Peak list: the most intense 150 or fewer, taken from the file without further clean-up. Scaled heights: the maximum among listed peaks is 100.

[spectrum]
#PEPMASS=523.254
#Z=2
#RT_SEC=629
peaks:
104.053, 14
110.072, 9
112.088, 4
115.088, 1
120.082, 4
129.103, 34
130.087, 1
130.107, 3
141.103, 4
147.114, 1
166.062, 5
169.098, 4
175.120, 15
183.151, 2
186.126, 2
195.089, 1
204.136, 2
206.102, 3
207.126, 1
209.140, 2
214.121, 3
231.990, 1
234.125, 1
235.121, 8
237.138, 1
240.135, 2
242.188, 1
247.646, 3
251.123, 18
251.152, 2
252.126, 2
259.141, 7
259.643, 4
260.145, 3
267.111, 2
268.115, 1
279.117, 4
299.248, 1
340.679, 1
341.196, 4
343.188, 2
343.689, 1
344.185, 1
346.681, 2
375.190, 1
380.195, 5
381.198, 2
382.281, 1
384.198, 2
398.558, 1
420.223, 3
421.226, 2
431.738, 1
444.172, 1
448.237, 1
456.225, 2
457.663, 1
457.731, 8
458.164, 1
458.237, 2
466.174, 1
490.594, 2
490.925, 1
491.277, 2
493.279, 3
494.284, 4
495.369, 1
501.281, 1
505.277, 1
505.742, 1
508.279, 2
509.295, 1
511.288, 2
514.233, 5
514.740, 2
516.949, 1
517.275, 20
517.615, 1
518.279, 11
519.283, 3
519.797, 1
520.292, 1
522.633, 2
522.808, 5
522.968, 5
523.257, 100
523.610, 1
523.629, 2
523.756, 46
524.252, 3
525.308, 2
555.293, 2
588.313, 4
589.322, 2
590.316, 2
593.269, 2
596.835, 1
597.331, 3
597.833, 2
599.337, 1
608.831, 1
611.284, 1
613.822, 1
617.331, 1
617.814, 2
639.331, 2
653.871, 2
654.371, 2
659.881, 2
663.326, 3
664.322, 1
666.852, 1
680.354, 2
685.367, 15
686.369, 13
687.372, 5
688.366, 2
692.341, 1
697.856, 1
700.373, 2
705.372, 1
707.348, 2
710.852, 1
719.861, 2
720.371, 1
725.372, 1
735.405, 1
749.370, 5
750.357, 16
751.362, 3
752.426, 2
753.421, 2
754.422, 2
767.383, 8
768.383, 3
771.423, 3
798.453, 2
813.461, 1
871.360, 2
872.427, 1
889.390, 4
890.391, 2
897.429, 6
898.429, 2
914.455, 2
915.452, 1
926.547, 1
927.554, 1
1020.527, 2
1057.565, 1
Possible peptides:
1) MFSGEYRR - 95%
Monoisotopic mass: 1044.4811 Da | Cleavages seen: 5 of 7 | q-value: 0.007 | From protein: Probable butyrate:acetyl-CoA coenzyme A-transferase (DEACI_2849, A0A8S0WH28) | Residues: 1-8 | Protein's organism: Acididesulfobacillus acetoxydans | Observed mass: 1044.493 Da | Order not shown by the fragments: G4-E5, Y6-R7
Peak annotations: a2 = 251.12, y6-NH3 = 750.36, y1 = 175.12, Imm-M = 104.05, y7(2+) = 457.73, y6 = 767.38, y7-NH3 = 897.43, y6-H2O = 749.37, b2 = 279.12, y3 = 494.28, Imm-R-NH3 = 112.09, Imm-F = 120.08, y5-NH3 = 663.33, y6-NH3 iso1 = 751.36, y6 iso1 = 768.38, y7(2+) iso1 = 458.24, y7 = 914.46, y7-NH3 iso1 = 898.43, y5 = 680.35, a2 iso1 = 252.13, y6(2+) = 384.20, y5(2+) = 340.68, y6-H2O(2+) = 375.19, y7 iso1 = 915.45
Another precursor seems to contribute: MKLHELKPAPGSTR, 3+, precursor 522.30. Ions: b2 = 260.15, y4 = 420.22, y5 = 517.28, y6 = 588.31, b5 = 639.33, y7 = 685.37, y8 = 813.46, y9 = 926.55

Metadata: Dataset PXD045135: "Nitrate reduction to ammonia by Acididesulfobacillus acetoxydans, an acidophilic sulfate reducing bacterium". Origin (species): Acididesulfobacillus acetoxydans. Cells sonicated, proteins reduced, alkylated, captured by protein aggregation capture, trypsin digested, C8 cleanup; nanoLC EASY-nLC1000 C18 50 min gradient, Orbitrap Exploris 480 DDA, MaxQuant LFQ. Experimental condition: strain: DSM 29876; material: cells; medium: anoxic basal medium with glycerol and yeast extract; time: mid-exponential phase; treatment: sulfate as electron acceptor (20 mM sulfate). Protein digestion was performed with trypsin. Fragmentation: HCD; instrument: Orbitrap Exploris 480.